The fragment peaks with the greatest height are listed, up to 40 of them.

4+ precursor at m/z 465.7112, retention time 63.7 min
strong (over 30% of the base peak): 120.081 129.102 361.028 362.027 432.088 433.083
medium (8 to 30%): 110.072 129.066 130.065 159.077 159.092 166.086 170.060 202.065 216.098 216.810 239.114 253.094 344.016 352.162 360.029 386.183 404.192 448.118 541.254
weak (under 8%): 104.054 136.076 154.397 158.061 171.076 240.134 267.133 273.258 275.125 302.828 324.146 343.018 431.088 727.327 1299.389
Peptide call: TNWDDMEKIWHHTF, probable, 90%
Formula: C85H114N22O24S
Monoisotopic mass: 1858.8097 Da
Mass error: +3.2 ppm
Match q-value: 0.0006
Peak labels: imm(M) at 104.054, imm(H) at 110.072, imm(F) at 120.081, imm(W) at 159.092, y1 at 166.086, b2 at 216.098, y2 at 267.133, y3-H2O at 386.183, y3 at 404.192, y4 at 541.254, y5 at 727.327

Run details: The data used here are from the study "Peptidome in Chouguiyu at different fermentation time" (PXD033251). The specimen is from Siniperca chuatsi. Fish homogenised in 0.01 M HCl, ethanol precipitation of protein, desalting, lyophilisation, Oasis HLB and MCX cleanup; Easy-nLC 1200 C18 90 min gradient, Q Exactive HF-X positive mode, m/z 350-1500, data-dependent top-20 MS/MS. Experimental condition: material: fermented fish (Chouguiyu); treatment: spontaneous fermentation; time: 8 days fermentation; extract: peptide extract (0.01 M HCl, ethanol deproteinised). The samples were not digested with a protease. Tandem mass spectra were obtained by HCD.